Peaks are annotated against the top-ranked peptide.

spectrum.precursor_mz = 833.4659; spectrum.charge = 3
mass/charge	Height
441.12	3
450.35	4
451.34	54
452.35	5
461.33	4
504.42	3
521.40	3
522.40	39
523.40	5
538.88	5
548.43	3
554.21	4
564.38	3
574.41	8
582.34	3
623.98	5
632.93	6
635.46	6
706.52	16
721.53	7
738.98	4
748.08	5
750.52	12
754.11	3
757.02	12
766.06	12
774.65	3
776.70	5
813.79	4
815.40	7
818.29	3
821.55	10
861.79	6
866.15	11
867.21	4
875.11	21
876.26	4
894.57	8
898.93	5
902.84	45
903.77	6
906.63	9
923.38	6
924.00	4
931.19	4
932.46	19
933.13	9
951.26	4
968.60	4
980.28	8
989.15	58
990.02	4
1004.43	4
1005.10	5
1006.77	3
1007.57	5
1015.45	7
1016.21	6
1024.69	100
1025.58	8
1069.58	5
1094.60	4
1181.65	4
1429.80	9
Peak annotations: 451.34 -> y1; 452.35 -> y1 M+1; 461.33 -> b2; 522.40 -> y2; 523.40 -> y2 M+1; 574.41 -> b3; 632.93 -> b10-H2O²⁺; 635.46 -> y3; 706.52 -> b11-H2O²⁺; 721.53 -> b4; 750.52 -> y4; 757.02 -> b12-H2O²⁺; 766.06 -> b12²⁺; 821.55 -> y5; 866.15 -> b14-H2O²⁺; 875.11 -> b14²⁺; 906.63 -> b6; 932.46 -> b15²⁺; 968.60 -> y6; 989.15 -> b16²⁺; 1007.57 -> b7; 1024.69 -> b17²⁺; 1094.60 -> b8; 1181.65 -> b9; 1429.80 -> b11
Leading candidate: (+304.21)-GVIFGQTSSTFTFADLAK(+304.21) (0.99)
Calculated mass: 2497.3714 Da; Mass error: +1.8 ppm; Explained intensity: 66%; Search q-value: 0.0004; Measured neutral mass: 2497.376 Da; Order not shown by the fragments: G1-V2, G5-Q6, T10-F11

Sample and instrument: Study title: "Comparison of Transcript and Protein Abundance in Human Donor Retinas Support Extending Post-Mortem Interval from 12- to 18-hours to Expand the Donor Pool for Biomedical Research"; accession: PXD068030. The sample derives from Homo sapiens. Sample conditions: material: retina (macular punch inferior to fovea); mixed in multiplex: post-mortem interval 12 h and 18 h, 7 donors; fraction: high pH fraction 34% acetonitrile. Peptides were produced with trypsin as the protease. Which instrument and fragmentation? Orbitrap Eclipse and CID. Fragment masses are of low resolution, good to about 0.5 m/z.